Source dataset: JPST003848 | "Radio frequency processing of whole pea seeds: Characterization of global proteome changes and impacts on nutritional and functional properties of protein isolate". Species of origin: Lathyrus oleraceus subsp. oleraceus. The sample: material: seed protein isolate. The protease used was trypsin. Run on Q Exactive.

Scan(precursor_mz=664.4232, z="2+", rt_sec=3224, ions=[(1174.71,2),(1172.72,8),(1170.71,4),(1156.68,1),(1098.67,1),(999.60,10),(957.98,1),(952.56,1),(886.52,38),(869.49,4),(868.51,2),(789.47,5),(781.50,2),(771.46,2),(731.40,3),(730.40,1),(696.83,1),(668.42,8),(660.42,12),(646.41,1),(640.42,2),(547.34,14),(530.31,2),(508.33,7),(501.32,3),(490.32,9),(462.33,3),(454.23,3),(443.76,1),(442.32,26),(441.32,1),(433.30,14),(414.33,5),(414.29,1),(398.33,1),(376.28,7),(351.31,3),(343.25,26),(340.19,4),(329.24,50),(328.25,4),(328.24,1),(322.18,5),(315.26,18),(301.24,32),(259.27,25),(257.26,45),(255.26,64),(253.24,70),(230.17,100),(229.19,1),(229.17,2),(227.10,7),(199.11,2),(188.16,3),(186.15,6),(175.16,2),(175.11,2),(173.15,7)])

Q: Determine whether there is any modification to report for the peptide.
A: The answer is yes: a TMT 6/10/11-plex tag on the N-terminus and a TMT 6/10/11-plex tag on K8.

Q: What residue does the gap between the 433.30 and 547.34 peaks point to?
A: Gap: 114.04 | Match: asparagine (N) | Residue mass: 114.04

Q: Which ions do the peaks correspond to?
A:
  230.17 cleaved tag
  329.24 b1
  886.52 y6
  301.24 a1
  442.32 b2
  547.34 y3
  433.30 y2
  660.42 y4
  999.60 y7
  668.42 b4
  376.28 y1
  322.18 LPE-H2O internal
  414.33 a2
  789.47 y5
  340.19 LPE internal
  869.49 y6-NH3
  454.23 PELN internal
  530.31 y3-NH3
  640.42 a4
  781.50 b5
  771.46 y5-H2O
  868.51 y6-H2O
  443.76 y6^2
  952.56 b7

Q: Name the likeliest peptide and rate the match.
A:
1. [TMT6plex]-VLPELNGK[TMT6plex] | 0.99

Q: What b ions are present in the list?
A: b1, b2, b4, b5 and b7.

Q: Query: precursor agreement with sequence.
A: Calculated m/z: 664.4211; error: +3.1 ppm.